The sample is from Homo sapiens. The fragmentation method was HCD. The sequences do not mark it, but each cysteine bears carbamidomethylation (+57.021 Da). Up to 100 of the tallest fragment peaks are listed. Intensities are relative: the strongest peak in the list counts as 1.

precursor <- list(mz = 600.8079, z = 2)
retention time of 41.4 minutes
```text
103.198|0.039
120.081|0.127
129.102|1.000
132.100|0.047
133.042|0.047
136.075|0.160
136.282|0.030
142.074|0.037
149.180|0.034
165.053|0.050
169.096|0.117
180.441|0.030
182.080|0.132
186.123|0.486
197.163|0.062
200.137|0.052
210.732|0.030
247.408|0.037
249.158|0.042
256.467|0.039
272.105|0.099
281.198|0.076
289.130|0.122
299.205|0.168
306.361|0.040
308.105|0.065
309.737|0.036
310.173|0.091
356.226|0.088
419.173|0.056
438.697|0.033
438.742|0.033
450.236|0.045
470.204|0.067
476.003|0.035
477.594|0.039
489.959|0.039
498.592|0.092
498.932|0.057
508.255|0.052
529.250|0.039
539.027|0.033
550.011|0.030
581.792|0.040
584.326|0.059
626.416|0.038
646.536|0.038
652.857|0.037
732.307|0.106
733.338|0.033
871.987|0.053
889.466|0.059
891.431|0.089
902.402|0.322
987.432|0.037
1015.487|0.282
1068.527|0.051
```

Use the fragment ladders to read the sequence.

The neutral mass is 1199.601 Da for the 2+ precursor at m/z 600.8079.

y series (read from the C-terminus; start 19.018, water plus a proton):
y1 182.080: +163.062 = Y
y2 310.173: +128.093 = K
y3 470.204: +160.031 = C(+57.02)
y5 732.307: +262.103 = a gap that fits D + F (order open)
y7 902.402: +170.095 = a gap that fits A + V, or G + L/I (order open)
y8 1015.487: +113.085 = L/I
End of the y ladder to MH+: 185.12 = a gap that fits G + K (order open)

b series (read from the N-terminus; start 1.007, a proton):
b2 186.123: +185.116 = a gap that fits G + K (order open)
b3 299.205: +113.082 = L/I
b4 356.226: +57.021 = G
b6 584.326: +228.100 = a gap that fits D + L/I, or E + V, or M + P, or N + N (order open)
b8 891.431: +307.105 = a gap that fits C(+57.02) + F (order open)
Final b -> MH+ less water: 291.17 = a gap that fits K + Y (order open)

Given the precursor mass, the b ion at 356.226 and the y ion at 732.307 break bonds that are 113.08 apart: L/I
Given the precursor mass, the b ion at 584.326 and the y ion at 732.307 break bonds that are 115.02 apart: D
Given the precursor mass, the b ion at 584.326 and the y ion at 470.204 break bonds that are 147.09 apart: F

The steps fix [185.116]LGLDFCKY, where a mass stands for residues that they leave open. Mass does not tell L from I, so L stands for either.

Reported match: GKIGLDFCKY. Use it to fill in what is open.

The gap of 185.116 is GK, calculated 185.116.
Whole peptide: calculated 1199.601 Da, measured 1199.601.

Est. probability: 99%
Identified fragments: 182.08 y1, 310.17 y2, 470.20 y3, 732.31 y5, 902.40 y7, 1015.49 y8, 508.26 y8 2+, 186.12 b2, 299.21 b3, 356.23 b4, 584.33 b6, 891.43 b8, 169.10 b2-NH3, 281.20 b3-H2O, 289.13 int(CK), 308.11 int(FC), 120.08 imm(F), 133.04 imm(C(cam)), 136.08 imm(Y)